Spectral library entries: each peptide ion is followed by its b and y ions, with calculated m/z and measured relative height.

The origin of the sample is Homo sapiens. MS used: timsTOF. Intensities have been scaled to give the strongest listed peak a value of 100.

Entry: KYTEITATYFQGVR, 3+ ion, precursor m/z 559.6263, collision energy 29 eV
331.209  52 y3+
459.267  26 y4+
522.256  100 b4+
536.271  72 b9++
606.336  32 y5+
635.340  42 b5+
693.357  22 y12++
736.388  33 b6+
769.399  21 y6+
870.447  35 y7+
908.472  27 b8+
941.484  16 y8+

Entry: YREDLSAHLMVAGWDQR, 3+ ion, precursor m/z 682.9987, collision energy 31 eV
303.178  97 y2+
418.201  71 b7++
486.730  68 b8++
538.271  99 y9++
543.272  100 b9++
564.241  43 b4+
604.284  42 y4+
608.793  61 b10++
658.327  59 b11++
661.305  42 y5+
677.325  72 b5+
693.845  70 b12++
722.356  82 b13++
732.342  89 y6+
742.377  71 y13++
764.357  47 b6+
831.411  26 y7+
835.394  47 b7+
872.909  32 b15++
962.451  44 y8+
972.453  34 b8+
1075.535  52 y9+
1443.705  17 b13+

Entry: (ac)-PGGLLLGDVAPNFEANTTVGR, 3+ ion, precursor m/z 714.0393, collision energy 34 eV
232.140  31 y2+
331.209  11 y3+
432.257  39 y4+
480.282  18 b5+
533.304  16 y5+
603.299  100 y11++
638.818  62 y12++
647.347  36 y6+
718.384  42 y7+
765.414  8 b8+
774.376  32 y15++
830.918  38 y16++
847.427  72 y8+
887.460  51 y17++
994.495  25 y9+
1108.538  16 y10+
1205.591  18 y11+
1276.628  16 y12+
1493.763  21 b15+

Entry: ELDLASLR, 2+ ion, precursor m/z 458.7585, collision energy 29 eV
375.235  41 y3+
446.272  97 y4+
559.356  100 y5+
674.383  92 y6+
787.467  29 y7+

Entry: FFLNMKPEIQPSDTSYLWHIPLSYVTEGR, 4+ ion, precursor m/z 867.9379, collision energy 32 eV
295.144  23 b2+
408.228  82 b3+
462.231  17 y4+
511.269  100 y9++
522.271  21 b4+
561.299  37 y5+
567.811  32 y10++
624.826  77 b10++
653.312  40 b5+
673.352  35 b11++
716.868  44 b12++
781.407  26 b6+
811.394  23 y7+
868.422  88 b15++
910.970  17 y15++
961.494  46 y16++
1007.502  33 b8+
1019.007  32 y17++
1021.531  13 y9+
1062.523  29 y18++
1111.050  74 y19++
1120.586  26 b9+
1134.615  22 y10+
1175.079  17 y20++
1231.621  16 y21++
1248.645  29 b10+
1344.669  29 y23++
1373.191  21 b23++

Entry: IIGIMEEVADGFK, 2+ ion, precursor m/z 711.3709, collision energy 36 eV
227.175  18 b2+
284.197  100 b3+
351.203  22 y3+
397.281  23 b4+
466.230  32 y4+
528.321  10 b5+
537.267  33 y5+
636.335  27 y6+
657.364  14 b6+
765.378  31 y7+
786.407  26 b7+
885.475  9 b8+
894.420  19 y8+
1025.461  82 y9+
1138.545  37 y10+
1195.566  80 y11+
1308.650  10 y12+

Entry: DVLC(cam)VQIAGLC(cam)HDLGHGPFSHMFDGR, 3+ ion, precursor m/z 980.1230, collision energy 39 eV
232.140  84 y2+
328.187  57 b3+
488.217  34 b4+
494.236  53 y4+
587.286  90 b5+
644.288  86 y11++
715.344  50 b6+
762.335  30 y6+
828.428  54 b7+
849.367  67 y7+
894.930  78 b16++
899.466  86 b8+
923.440  100 b17++
956.487  31 b9+
991.941  63 y17++
1020.452  75 y18++
1055.970  39 y19++
1069.571  29 b10+
1093.488  28 y9+
1112.512  46 y20++
1150.510  25 y10+
1176.542  56 y21++
1226.076  20 y22++
1306.091  43 y23++
1354.114  40 b24++
1362.633  59 y24++

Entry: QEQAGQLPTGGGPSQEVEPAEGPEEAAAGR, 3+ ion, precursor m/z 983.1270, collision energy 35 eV
232.140  45 y2+
374.215  20 y4+
386.167  29 b3+
400.698  70 y8++
457.204  10 b4+
577.775  100 y12++
642.284  40 b6+
642.297  24 y13++
755.368  31 b7+
756.352  27 y15++
800.390  33 y8+
857.411  34 y9+
912.424  46 y18++
953.469  32 b9+
1048.480  43 y22++
1057.491  14 y11+
1097.006  61 y23++
1153.548  34 y24++
1154.544  33 y12+
1283.586  13 y13+
1382.655  21 y14+